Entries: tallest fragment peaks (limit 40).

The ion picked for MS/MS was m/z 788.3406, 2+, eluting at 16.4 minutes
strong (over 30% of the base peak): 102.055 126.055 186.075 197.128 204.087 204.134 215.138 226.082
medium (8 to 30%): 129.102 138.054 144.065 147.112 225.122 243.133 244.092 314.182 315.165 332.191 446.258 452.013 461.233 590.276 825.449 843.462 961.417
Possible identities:
* ELENEENQEEQGK (secure, 99%)
Formula: C62H98N18O30; Precursor mass error: -1.9 ppm; Bond coverage: 7 of 12; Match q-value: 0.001; Protein's organism: Equus caballus
Explained peaks:
| m/z | ion |
|---|---|
| 102.055 | a1 |
| 129.102 | y1-H2O |
| 147.112 | y1 |
| 204.134 | y2 |
| 215.138 | a2 |
| 225.122 | b2-H2O |
| 226.082 | internal EN-H2O |
| 243.133 | b2 |
| 244.092 | internal EN |
| 314.182 | y3-H2O |
| 315.165 | y3-NH3 |
| 332.191 | y3 |
| 461.233 | y4 |
| 590.276 | y5 |
| 961.417 | y8 |

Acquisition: The sample was obtained from Equus caballus. Recorded for this sample: material: synovial fluid; extract: ProteoMiner depleted. Protease for the digest: trypsin. The mass spectrometer was Q Exactive.